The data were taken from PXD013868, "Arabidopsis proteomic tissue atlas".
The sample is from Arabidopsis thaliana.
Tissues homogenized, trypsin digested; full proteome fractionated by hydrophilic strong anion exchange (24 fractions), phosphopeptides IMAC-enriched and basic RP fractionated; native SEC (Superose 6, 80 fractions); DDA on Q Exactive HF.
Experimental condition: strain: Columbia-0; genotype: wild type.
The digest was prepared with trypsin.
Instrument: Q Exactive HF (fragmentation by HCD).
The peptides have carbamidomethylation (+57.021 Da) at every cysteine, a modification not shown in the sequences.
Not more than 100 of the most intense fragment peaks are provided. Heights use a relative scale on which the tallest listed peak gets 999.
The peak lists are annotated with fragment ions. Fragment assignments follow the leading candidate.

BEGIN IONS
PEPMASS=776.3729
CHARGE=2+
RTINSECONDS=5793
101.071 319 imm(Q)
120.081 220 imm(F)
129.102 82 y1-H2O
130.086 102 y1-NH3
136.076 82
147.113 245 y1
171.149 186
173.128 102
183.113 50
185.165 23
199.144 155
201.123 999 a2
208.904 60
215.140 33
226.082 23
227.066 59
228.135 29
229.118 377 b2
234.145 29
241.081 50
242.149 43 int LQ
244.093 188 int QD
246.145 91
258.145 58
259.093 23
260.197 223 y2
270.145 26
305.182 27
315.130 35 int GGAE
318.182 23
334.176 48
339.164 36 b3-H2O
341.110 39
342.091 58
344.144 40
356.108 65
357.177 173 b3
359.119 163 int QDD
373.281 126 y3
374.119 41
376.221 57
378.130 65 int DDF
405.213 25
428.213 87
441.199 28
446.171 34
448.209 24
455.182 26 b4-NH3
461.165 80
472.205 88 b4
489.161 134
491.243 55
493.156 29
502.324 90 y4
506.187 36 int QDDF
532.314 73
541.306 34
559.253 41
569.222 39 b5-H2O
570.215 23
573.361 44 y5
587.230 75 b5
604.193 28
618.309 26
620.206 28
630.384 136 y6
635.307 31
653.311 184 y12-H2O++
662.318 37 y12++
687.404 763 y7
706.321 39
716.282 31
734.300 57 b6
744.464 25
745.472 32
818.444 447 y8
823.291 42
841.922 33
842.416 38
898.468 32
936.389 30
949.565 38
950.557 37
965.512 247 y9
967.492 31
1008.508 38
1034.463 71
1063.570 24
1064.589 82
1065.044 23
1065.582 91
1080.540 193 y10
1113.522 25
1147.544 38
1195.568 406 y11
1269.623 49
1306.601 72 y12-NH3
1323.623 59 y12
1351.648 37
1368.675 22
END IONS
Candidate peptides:
1) DLQDDFMGGAEIIK - confident
Modified residues: none
Formula: C67H106N16O24S
Precursor error: +1.7 ppm
Matched intensity: 67%
Backbone bonds with an ion: 12 of 13
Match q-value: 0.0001
Neutral mass: 1550.731 Da
Order not fixed by the main ion series: D1-L2